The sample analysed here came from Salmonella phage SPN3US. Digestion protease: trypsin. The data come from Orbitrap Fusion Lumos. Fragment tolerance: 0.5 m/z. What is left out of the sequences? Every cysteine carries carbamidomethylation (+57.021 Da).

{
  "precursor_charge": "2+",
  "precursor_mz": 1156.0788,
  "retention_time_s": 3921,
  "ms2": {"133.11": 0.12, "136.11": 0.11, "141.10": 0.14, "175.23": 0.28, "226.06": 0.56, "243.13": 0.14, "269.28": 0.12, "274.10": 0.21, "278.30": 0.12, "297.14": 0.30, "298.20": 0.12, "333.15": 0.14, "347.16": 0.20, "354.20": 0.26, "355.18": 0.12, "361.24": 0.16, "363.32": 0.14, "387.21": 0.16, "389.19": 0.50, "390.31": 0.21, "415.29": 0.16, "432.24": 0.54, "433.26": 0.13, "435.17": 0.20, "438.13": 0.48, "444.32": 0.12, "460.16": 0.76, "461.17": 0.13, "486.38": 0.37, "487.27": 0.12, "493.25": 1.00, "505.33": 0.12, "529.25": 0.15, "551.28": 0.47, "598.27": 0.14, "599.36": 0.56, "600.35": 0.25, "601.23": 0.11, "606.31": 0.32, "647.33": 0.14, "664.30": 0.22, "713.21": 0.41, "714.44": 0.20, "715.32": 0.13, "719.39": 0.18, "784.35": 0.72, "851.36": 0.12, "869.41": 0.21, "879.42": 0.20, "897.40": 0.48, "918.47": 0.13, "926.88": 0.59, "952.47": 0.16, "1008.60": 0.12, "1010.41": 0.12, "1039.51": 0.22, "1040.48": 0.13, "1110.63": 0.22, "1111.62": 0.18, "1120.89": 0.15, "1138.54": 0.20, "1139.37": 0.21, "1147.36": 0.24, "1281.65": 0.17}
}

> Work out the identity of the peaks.
immonium Y (136.11), a2 (141.10), y1 (175.23), b3 (226.06), b4 (297.14), y3 (389.19), a5 (432.24), b5 (460.16), b5+i (461.17), y4 (486.38), y4+i (487.27), a6 (529.25), y5 (599.36), y5+i (600.35), y7 (851.36), y17²⁺ (926.88), y8 (952.47), y9 (1039.51), y9+i (1040.48), y10 (1110.63), y10+i (1111.62)

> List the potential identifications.
APGAYPQQSMAVASTHDLPTLR
Chance of being right: 0.99